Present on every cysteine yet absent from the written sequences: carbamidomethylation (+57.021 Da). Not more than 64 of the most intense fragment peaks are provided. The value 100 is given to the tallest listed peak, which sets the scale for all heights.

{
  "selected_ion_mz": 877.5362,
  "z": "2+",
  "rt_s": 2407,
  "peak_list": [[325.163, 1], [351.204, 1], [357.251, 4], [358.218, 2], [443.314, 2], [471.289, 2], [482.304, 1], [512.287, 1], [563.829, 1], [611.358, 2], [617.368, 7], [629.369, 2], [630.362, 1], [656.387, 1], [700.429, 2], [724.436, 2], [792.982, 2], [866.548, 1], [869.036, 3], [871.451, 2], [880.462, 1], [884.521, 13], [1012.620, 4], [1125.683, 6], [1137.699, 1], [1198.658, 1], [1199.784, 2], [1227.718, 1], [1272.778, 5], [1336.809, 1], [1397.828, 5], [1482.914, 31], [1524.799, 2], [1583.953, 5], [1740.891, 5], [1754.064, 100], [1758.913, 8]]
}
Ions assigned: 351.20 b4-H2O, 357.25 y3, 482.30 b5, 611.36 b6-H2O, 617.37 y5, 629.37 b6, 724.44 b7-H2O, 869.04 p-NH3^2, 884.52 y8, 1012.62 y9, 1137.70 b11, 1272.78 y11, 1397.83 b13, 1482.91 y13, 1583.95 y14, 1754.06 p
Peptide call: VATPLFLKPGIPYPIK - very strong, 99%
Modifications: none; Molecular formula: C88H140N18O19; Precursor error: +2.1 ppm; Cleavages seen: 8 of 15; Taxon: Homo sapiens; Neutral mass: 1753.058 Da; Order not fixed by the main ion series: V1-A2, P4-L5, P9-I11, P12-Y13, P14-K16

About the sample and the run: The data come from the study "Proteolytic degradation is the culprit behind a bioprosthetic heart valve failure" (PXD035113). Sample origin: Homo sapiens. Proteolysis was carried out with trypsin. Measured on maXis.